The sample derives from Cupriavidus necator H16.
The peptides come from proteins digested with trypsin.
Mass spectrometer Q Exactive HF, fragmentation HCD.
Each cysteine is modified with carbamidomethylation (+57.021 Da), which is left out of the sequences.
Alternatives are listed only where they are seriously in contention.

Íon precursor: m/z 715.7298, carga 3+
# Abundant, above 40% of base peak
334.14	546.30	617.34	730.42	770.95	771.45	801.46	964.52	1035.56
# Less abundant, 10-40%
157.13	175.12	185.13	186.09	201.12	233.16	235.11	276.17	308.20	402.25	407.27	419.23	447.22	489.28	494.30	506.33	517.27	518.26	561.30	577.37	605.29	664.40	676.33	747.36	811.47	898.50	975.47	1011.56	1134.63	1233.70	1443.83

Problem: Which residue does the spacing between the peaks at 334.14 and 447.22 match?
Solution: The residue mass of leucine or isoleucine (L/I) is 113.08, which matches the gap of 113.08.

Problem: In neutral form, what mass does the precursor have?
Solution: Subtract 1.00728 from the m/z and multiply the result by 3: 2144.168 Da.

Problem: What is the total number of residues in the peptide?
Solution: Residues: 21.

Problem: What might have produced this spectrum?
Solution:
1. AN[Deamidated]FLASPPLVVAYAIAGNVTR (good)

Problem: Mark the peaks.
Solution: 546.30 (y5), 617.34 (y6), 730.42 (y7), 771.45 (y15++ isotope), 334.14 (b3), 770.95 (y15++), 801.46 (y8), 964.52 (y9), 1035.56 (y10), 407.27 (PPLV internal), 1134.63 (y11), 175.12 (y1), 506.33 (PPLVV internal), 447.22 (b4), 577.37 (PPLVVA internal), 518.26 (b5), 308.20 (PPL internal), 1443.83 (y14), 185.13 (LA internal), 1011.56 (b10), 235.11 (AY internal), 419.23 (a4), 276.17 (y2), 157.13 (LA-CO internal), 489.28 (y4), 605.29 (b6), 1233.70 (y12), 201.12 (VT internal)